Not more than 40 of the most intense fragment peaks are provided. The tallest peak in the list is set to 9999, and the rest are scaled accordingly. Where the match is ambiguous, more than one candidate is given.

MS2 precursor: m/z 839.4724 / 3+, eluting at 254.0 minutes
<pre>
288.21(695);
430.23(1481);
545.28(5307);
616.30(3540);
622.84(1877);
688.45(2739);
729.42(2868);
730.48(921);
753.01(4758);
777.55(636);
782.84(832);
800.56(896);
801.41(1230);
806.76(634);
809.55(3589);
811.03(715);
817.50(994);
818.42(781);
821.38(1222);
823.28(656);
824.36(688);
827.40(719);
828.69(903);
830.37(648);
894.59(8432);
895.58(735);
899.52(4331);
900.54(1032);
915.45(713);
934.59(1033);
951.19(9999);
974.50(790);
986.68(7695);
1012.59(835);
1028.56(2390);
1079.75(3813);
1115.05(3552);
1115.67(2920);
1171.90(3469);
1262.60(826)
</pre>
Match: [TMT6plex]-MVNNLGGLSFLELGIIADAAIR (0.99)
PTMs: a TMT 6/10/11-plex tag on the N-terminus; Calculated monoisotopic mass: 2515.4035 Da; Bond coverage: 13 of 21; Source protein: Triokinase/FMN cyclase (Tkfc, Q4KLZ6); Taxon: Rattus norvegicus; Neutral mass: 2515.395 Da
Peak annotations:
<pre>
288.21(695) y2;
430.23(1481) y4;
545.28(5307) y5;
616.30(3540) y6;
622.84(1877) ?;
688.45(2739) b11++ or b4;
729.42(2868) y7;
730.48(921) y7 iso1;
753.01(4758) b12++;
777.55(636) ?;
782.84(832) ?;
800.56(896) b13-H2O++;
801.41(1230) b5 or y15++;
806.76(634) ?;
809.55(3589) b13++;
811.03(715) ?;
817.50(994) ?;
818.42(781) ?;
821.38(1222) ?;
823.28(656) ?;
824.36(688) y8-H2O;
827.40(719) ?;
828.69(903) ?;
830.37(648) ?;
894.59(8432) b15++;
895.58(735) ?;
899.52(4331) y9;
900.54(1032) y9 iso1;
915.45(713) b7;
934.59(1033) ?;
951.19(9999) b16++;
974.50(790) ?;
986.68(7695) b17++;
1012.59(835) y10;
1028.56(2390) b8;
1079.75(3813) b19++;
1115.05(3552) b20++;
1115.67(2920) b9;
1171.90(3469) b21++;
1262.60(826) b10
</pre>

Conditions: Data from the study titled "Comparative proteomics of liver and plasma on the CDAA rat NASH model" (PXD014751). The sample derives from Rattus norvegicus. Rats were fed a choline-deficient L-amino acid-defined (CDAA) diet with cholesterol to induce NASH or a choline-supplemented (CSAA) control diet, and liver and plasma were profiled by TMT proteomics at 12 weeks to find fibrosis-predictive plasma biomarkers. Healthy and diseased animals were distributed equally across TMT plexes, and the results were integrated with liver RNA-Seq and histology. Recorded for this sample: strain: Han Wistar (RjHan:WI); time: 12 weeks on diet; diet: CDAA and CSAA animals mixed in one TMT plex. Digestion enzyme: trypsin. Spectra were recorded on Orbitrap Fusion Lumos using CID fragmentation. Fragment m/z values are accurate only to about 0.5.